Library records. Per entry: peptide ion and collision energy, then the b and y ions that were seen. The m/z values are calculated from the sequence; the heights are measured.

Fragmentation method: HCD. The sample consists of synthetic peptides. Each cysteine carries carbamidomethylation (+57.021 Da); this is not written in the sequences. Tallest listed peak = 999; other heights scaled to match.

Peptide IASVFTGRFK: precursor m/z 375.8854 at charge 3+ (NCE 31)
Mz = 147.113 | RelativeIntensity = 180 | label = y1
Mz = 185.128 | RelativeIntensity = 140 | label = b2
Mz = 254.156 | RelativeIntensity = 30 | label = y4^2+
Mz = 294.181 | RelativeIntensity = 30 | label = y2
Mz = 304.679 | RelativeIntensity = 30 | label = y5^2+
Mz = 378.214 | RelativeIntensity = 250 | label = y6^2+
Mz = 427.748 | RelativeIntensity = 90 | label = y7^2+
Mz = 471.264 | RelativeIntensity = 80 | label = y8^2+
Mz = 490.272 | RelativeIntensity = 30 | label = b9^2+
Mz = 506.782 | RelativeIntensity = 110 | label = y9^2+
Mz = 507.304 | RelativeIntensity = 320 | label = y4
Mz = 608.352 | RelativeIntensity = 679 | label = y5
Mz = 755.420 | RelativeIntensity = 999 | label = y6
Mz = 854.488 | RelativeIntensity = 100 | label = y7

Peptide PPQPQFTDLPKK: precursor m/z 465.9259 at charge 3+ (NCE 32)
Mz = 147.113 | RelativeIntensity = 100 | label = y1
Mz = 186.634 | RelativeIntensity = 30 | label = y3^2+
Mz = 195.113 | RelativeIntensity = 30 | label = b2
Mz = 243.176 | RelativeIntensity = 80 | label = y4^2+
Mz = 275.208 | RelativeIntensity = 100 | label = y2
Mz = 300.689 | RelativeIntensity = 20 | label = y5^2+
Mz = 323.171 | RelativeIntensity = 549 | label = b3
Mz = 351.213 | RelativeIntensity = 60 | label = y6^2+
Mz = 372.261 | RelativeIntensity = 999 | label = y3
Mz = 420.224 | RelativeIntensity = 120 | label = b4
Mz = 424.747 | RelativeIntensity = 20 | label = y7^2+
Mz = 485.345 | RelativeIntensity = 330 | label = y4
Mz = 537.303 | RelativeIntensity = 60 | label = y9^2+
Mz = 548.283 | RelativeIntensity = 979 | label = b5
Mz = 600.372 | RelativeIntensity = 509 | label = y5
Mz = 649.859 | RelativeIntensity = 20 | label = y11^2+
Mz = 695.351 | RelativeIntensity = 290 | label = b6
Mz = 701.419 | RelativeIntensity = 460 | label = y6
Mz = 796.399 | RelativeIntensity = 20 | label = b7
Mz = 848.488 | RelativeIntensity = 230 | label = y7
Mz = 911.426 | RelativeIntensity = 270 | label = b8
Mz = 1024.510 | RelativeIntensity = 20 | label = b9
Mz = 1073.599 | RelativeIntensity = 70 | label = y9

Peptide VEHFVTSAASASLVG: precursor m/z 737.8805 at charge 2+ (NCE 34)
Mz = 175.108 | RelativeIntensity = 290 | label = y2
Mz = 366.177 | RelativeIntensity = 310 | label = b3
Mz = 436.219 | RelativeIntensity = 240 | label = b8^2+
Mz = 471.738 | RelativeIntensity = 340 | label = b9^2+
Mz = 513.246 | RelativeIntensity = 430 | label = b4
Mz = 515.254 | RelativeIntensity = 420 | label = b10^2+
Mz = 594.288 | RelativeIntensity = 230 | label = b12^2+
Mz = 612.314 | RelativeIntensity = 629 | label = b5
Mz = 713.362 | RelativeIntensity = 270 | label = b6
Mz = 800.394 | RelativeIntensity = 250 | label = b7
Mz = 871.431 | RelativeIntensity = 539 | label = b8
Mz = 942.468 | RelativeIntensity = 999 | label = b9
Mz = 1029.500 | RelativeIntensity = 260 | label = b10
Mz = 1187.569 | RelativeIntensity = 210 | label = b12

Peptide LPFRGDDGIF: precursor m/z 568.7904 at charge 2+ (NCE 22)
Mz = 166.086 | RelativeIntensity = 849 | label = y1
Mz = 211.144 | RelativeIntensity = 70 | label = b2
Mz = 279.170 | RelativeIntensity = 90 | label = y2
Mz = 336.192 | RelativeIntensity = 20 | label = y3
Mz = 401.198 | RelativeIntensity = 30 | label = b7^2+
Mz = 429.709 | RelativeIntensity = 210 | label = b8^2+
Mz = 486.251 | RelativeIntensity = 629 | label = b9^2+
Mz = 512.248 | RelativeIntensity = 430 | label = y9^2+
Mz = 514.314 | RelativeIntensity = 30 | label = b4
Mz = 686.362 | RelativeIntensity = 40 | label = b6
Mz = 801.389 | RelativeIntensity = 80 | label = b7
Mz = 858.410 | RelativeIntensity = 589 | label = b8
Mz = 926.437 | RelativeIntensity = 140 | label = y8
Mz = 971.495 | RelativeIntensity = 999 | label = b9
Mz = 1023.489 | RelativeIntensity = 120 | label = y9

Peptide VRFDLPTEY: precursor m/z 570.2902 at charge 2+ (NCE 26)
Mz = 182.081 | RelativeIntensity = 659 | label = y1
Mz = 256.177 | RelativeIntensity = 30 | label = b2
Mz = 311.124 | RelativeIntensity = 100 | label = y2
Mz = 364.708 | RelativeIntensity = 90 | label = b6^2+
Mz = 412.171 | RelativeIntensity = 30 | label = y3
Mz = 415.232 | RelativeIntensity = 90 | label = b7^2+
Mz = 479.753 | RelativeIntensity = 80 | label = b8^2+
Mz = 509.224 | RelativeIntensity = 320 | label = y4
Mz = 518.272 | RelativeIntensity = 200 | label = b4
Mz = 622.308 | RelativeIntensity = 20 | label = y5
Mz = 631.356 | RelativeIntensity = 949 | label = b5
Mz = 728.409 | RelativeIntensity = 30 | label = b6
Mz = 829.457 | RelativeIntensity = 549 | label = b7
Mz = 958.499 | RelativeIntensity = 999 | label = b8

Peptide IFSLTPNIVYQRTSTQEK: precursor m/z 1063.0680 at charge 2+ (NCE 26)
Mz = 147.113 | RelativeIntensity = 20 | label = y1
Mz = 261.160 | RelativeIntensity = 90 | label = b2
Mz = 276.155 | RelativeIntensity = 30 | label = y2
Mz = 348.192 | RelativeIntensity = 160 | label = b3
Mz = 404.214 | RelativeIntensity = 40 | label = y3
Mz = 461.276 | RelativeIntensity = 50 | label = b4
Mz = 505.262 | RelativeIntensity = 30 | label = y4
Mz = 562.324 | RelativeIntensity = 160 | label = b5
Mz = 592.294 | RelativeIntensity = 20 | label = y5
Mz = 693.341 | RelativeIntensity = 30 | label = y6
Mz = 773.419 | RelativeIntensity = 30 | label = b7
Mz = 782.410 | RelativeIntensity = 749 | label = y13^2+
Mz = 810.941 | RelativeIntensity = 20 | label = b14^2+
Mz = 832.934 | RelativeIntensity = 260 | label = y14^2+
Mz = 849.442 | RelativeIntensity = 60 | label = y7
Mz = 886.503 | RelativeIntensity = 40 | label = b8
Mz = 889.476 | RelativeIntensity = 80 | label = y15^2+
Mz = 932.992 | RelativeIntensity = 320 | label = y16^2+
Mz = 977.501 | RelativeIntensity = 60 | label = y8
Mz = 985.572 | RelativeIntensity = 40 | label = b9
Mz = 990.015 | RelativeIntensity = 50 | label = b17^2+
Mz = 1006.526 | RelativeIntensity = 100 | label = y17^2+
Mz = 1140.564 | RelativeIntensity = 240 | label = y9
Mz = 1239.633 | RelativeIntensity = 210 | label = y10
Mz = 1352.717 | RelativeIntensity = 30 | label = y11
Mz = 1432.795 | RelativeIntensity = 30 | label = b12
Mz = 1466.760 | RelativeIntensity = 50 | label = y12
Mz = 1563.812 | RelativeIntensity = 999 | label = y13
Mz = 1620.874 | RelativeIntensity = 40 | label = b14
Mz = 1664.860 | RelativeIntensity = 150 | label = y14
Mz = 1721.922 | RelativeIntensity = 20 | label = b15
Mz = 1849.981 | RelativeIntensity = 20 | label = b16
Mz = 1864.976 | RelativeIntensity = 40 | label = y16

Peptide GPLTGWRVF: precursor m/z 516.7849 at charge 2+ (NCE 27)
Mz = 155.081 | RelativeIntensity = 470 | label = b2
Mz = 166.086 | RelativeIntensity = 140 | label = y1
Mz = 265.155 | RelativeIntensity = 20 | label = y2
Mz = 268.166 | RelativeIntensity = 200 | label = b3
Mz = 369.213 | RelativeIntensity = 150 | label = b4
Mz = 384.711 | RelativeIntensity = 30 | label = b7^2+
Mz = 421.256 | RelativeIntensity = 60 | label = y3
Mz = 426.235 | RelativeIntensity = 30 | label = b5
Mz = 434.245 | RelativeIntensity = 40 | label = b8^2+
Mz = 488.274 | RelativeIntensity = 100 | label = y8^2+
Mz = 607.335 | RelativeIntensity = 150 | label = y4
Mz = 612.314 | RelativeIntensity = 10 | label = b6
Mz = 664.357 | RelativeIntensity = 669 | label = y5
Mz = 765.404 | RelativeIntensity = 999 | label = y6
Mz = 768.415 | RelativeIntensity = 40 | label = b7
Mz = 867.484 | RelativeIntensity = 40 | label = b8
Mz = 878.488 | RelativeIntensity = 340 | label = y7